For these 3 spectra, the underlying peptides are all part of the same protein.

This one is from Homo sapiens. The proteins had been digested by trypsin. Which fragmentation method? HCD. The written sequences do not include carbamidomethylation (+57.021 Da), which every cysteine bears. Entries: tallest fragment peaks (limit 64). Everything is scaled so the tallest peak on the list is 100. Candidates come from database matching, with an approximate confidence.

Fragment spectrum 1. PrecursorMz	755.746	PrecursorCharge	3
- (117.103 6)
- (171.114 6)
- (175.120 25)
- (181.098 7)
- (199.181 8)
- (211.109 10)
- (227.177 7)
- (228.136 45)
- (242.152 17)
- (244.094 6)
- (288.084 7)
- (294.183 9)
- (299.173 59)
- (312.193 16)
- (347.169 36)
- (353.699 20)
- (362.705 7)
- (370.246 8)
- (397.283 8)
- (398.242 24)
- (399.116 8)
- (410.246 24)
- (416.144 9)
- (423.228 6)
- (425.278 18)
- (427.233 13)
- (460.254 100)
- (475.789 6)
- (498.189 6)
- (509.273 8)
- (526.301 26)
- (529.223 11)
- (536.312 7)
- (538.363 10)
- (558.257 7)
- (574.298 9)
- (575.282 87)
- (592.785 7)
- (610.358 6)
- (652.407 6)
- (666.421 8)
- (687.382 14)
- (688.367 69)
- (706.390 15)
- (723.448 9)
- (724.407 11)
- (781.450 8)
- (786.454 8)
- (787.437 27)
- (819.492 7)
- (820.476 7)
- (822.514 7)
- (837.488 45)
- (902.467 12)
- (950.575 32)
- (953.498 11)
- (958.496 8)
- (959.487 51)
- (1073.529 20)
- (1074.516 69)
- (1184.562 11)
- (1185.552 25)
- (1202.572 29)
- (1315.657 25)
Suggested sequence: VQAVQPTLILQDGDVIN(deam)LGDR
Assignment confidence: 99%
Interpreted peaks:
175.120 y1+ +R
347.169 y3+ +GD
460.254 y4+ +L
575.282 y5+ +N(deam)
688.367 y6+ +I
787.437 y7+ +V
902.467 y8+ +D
959.487 y9+ +G
1074.516 y10+ +D
1202.572 y11+ +Q
1315.657 y12+ +L
228.136 b2+ +VQ
299.173 b3+ +A
398.242 b4+ +V
526.301 b5+ +Q
724.407 b7+ +PT
837.488 b8+ +L
950.575 b9+ +I
558.257 y5-NH3+
1184.562 y11-H2O+
1185.552 y11-NH3+
592.785 y11-H2O++
211.109 b2-NH3+
509.273 b5-NH3+
706.390 b7-H2O+
370.246 a4+
171.114 internal AV
199.181 internal LI-CO
227.177 internal LI
242.152 internal LQ
244.094 internal QD
288.084 internal DGD
294.183 internal PTL-H2O
312.193 internal PTL
416.144 internal QDGD
425.278 internal PTLI
427.233 internal QAVQ
538.363 internal PTLIL
666.421 internal PTLILQ

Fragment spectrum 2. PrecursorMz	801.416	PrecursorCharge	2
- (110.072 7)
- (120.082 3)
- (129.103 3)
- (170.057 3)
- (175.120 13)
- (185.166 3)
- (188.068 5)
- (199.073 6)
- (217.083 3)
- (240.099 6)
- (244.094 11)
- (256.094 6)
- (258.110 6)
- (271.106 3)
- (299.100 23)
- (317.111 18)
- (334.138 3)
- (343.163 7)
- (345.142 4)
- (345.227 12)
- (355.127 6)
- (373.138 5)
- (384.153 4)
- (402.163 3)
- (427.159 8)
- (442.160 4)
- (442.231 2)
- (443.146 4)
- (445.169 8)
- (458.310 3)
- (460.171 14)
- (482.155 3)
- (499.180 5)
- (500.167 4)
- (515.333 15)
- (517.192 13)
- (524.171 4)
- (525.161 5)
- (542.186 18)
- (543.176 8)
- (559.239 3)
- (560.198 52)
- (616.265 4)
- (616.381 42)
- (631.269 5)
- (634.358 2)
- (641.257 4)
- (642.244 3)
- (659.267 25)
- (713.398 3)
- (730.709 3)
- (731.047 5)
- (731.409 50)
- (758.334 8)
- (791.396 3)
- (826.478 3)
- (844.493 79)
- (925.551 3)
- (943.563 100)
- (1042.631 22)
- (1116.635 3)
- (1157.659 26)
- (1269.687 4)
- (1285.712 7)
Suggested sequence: (carb)-GSEQDVVIDTGLGLR
Assignment confidence: 99%
Interpreted peaks:
175.120 y1+ +R
345.227 y3+ +GL
458.310 y4+ +L
515.333 y5+ +G
616.381 y6+ +T
731.409 y7+ +D
844.493 y8+ +I
943.563 y9+ +V
1042.631 y10+ +V
1157.659 y11+ +D
1285.712 y12+ +Q
188.068 b2+ +(carb)-GS
317.111 b3+ +E
445.169 b4+ +Q
560.198 b5+ +D
659.267 b6+ +V
758.334 b7+ +V
713.398 y7-H2O+
826.478 y8-H2O+
925.551 y9-H2O+
634.358 y12-H2O++
170.057 b2-H2O+
299.100 b3-H2O+
427.159 b4-H2O+
542.186 b5-H2O+
543.176 b5-NH3+
641.257 b6-H2O+
642.244 b6-NH3+
631.269 a6+
199.073 internal SE-H2O
217.083 internal SE
240.099 internal EQ-H2O
244.094 internal QD
258.110 internal EQ
343.163 internal QDV
345.142 internal SEQ
355.127 internal EQD-H2O
373.138 internal EQD
442.231 internal QDVV
460.171 internal SEQD

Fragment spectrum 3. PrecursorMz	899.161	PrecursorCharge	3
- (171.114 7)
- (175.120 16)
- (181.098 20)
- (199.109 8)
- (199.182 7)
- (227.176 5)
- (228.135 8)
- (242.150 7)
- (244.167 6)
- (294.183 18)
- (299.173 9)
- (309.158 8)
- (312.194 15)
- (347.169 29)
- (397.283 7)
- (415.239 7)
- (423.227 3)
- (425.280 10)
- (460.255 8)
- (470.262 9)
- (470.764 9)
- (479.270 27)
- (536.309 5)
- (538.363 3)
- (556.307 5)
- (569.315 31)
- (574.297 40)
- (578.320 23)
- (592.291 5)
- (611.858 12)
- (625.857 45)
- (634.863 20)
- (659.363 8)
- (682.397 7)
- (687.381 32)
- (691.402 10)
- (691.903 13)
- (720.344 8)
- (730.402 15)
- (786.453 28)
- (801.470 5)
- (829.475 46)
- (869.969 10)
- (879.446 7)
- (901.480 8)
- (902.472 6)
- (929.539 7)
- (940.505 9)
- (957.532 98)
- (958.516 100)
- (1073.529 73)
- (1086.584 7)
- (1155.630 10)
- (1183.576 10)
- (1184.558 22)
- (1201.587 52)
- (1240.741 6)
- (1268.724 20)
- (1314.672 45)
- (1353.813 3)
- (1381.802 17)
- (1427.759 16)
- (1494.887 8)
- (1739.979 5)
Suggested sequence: QFRVQAVQPTLILQDGDVINLGDR
Assignment confidence: 98%
Interpreted peaks:
175.120 y1+ +R
347.169 y3+ +GD
460.255 y4+ +L
574.297 y5+ +N
687.381 y6+ +I
786.453 y7+ +V
901.480 y8+ +D
1073.529 y10+ +DG
1201.587 y11+ +Q
1314.672 y12+ +L
1427.759 y13+ +I
869.969 y16++ +PTL
659.363 b5+
730.402 b6+ +A
829.475 b7+ +V
415.239 b7++
957.532 b8+ +Q
479.270 b8++
1155.630 b10+ +PT
578.320 b10++
1268.724 b11+ +L
634.863 b11++
1381.802 b12+ +I
691.402 b12++
1494.887 b13+ +L
1183.576 y11-H2O+
1184.558 y11-NH3+
592.291 y11-H2O++
940.505 b8-NH3+
470.262 b8-H2O++
569.315 b10-H2O++
625.857 b11-H2O++
682.397 b12-H2O++
929.539 a8+
1353.813 a12+
171.114 internal AV
181.098 internal PT-H2O
199.109 internal PT
199.182 internal LI-CO
227.176 internal LI
228.135 internal VQ
242.150 internal LQ
294.183 internal PTL-H2O
299.173 internal VQA
312.194 internal PTL
425.280 internal PTLI
538.363 internal PTLIL
470.764 b8-H2O++ iso1
691.903 b12++ iso1

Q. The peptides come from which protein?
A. Acyl-coenzyme A thioesterase MBLAC2 (MBLAC2, Q68D91).

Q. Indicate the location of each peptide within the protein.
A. GSEQDVVIDTGLGLR (37-51), QFRVQAVQPTLILQDGDVINLGDR (137-160), VQAVQPTLILQDGDVINLGDR (140-160).

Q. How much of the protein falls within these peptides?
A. 39 of 279 residues (14%).